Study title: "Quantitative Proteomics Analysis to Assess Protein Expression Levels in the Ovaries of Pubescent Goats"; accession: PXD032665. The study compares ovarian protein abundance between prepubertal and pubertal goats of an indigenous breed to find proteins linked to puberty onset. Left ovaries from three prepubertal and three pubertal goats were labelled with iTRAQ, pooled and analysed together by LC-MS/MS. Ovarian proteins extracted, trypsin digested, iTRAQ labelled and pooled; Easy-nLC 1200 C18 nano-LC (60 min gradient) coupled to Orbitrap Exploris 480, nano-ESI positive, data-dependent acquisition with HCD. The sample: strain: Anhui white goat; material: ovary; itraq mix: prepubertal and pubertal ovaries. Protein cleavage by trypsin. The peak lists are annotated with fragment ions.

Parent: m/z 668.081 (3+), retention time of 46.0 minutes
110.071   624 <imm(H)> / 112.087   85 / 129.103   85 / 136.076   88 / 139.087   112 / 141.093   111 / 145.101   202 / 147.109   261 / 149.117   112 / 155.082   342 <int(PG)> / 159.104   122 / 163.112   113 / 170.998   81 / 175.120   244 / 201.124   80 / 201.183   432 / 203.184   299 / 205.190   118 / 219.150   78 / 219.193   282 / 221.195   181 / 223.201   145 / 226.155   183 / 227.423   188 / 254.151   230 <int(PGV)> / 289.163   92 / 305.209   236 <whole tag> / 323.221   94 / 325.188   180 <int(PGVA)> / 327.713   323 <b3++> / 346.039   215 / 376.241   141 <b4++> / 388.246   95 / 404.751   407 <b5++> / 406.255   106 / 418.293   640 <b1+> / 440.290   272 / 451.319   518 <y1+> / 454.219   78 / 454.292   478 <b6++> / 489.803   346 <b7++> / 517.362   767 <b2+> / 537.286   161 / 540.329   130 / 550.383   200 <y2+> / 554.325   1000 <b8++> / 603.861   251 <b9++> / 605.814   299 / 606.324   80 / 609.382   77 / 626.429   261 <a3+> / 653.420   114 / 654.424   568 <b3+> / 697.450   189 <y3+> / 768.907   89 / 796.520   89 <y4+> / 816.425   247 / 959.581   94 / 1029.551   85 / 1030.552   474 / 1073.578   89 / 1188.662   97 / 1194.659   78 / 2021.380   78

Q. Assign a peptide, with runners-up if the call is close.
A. (+304.21)-LVHPGVAEVVFVK(+304.21) [0.99]

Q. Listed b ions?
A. b1, b2, b3, b4, b5, b6, b7, b8 and b9.

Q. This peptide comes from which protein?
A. NADH-cytochrome b5 reductase 3 (A0A8C2N7R3), residues 586 to 598; the same sequence is also encoded elsewhere (other genes: 7).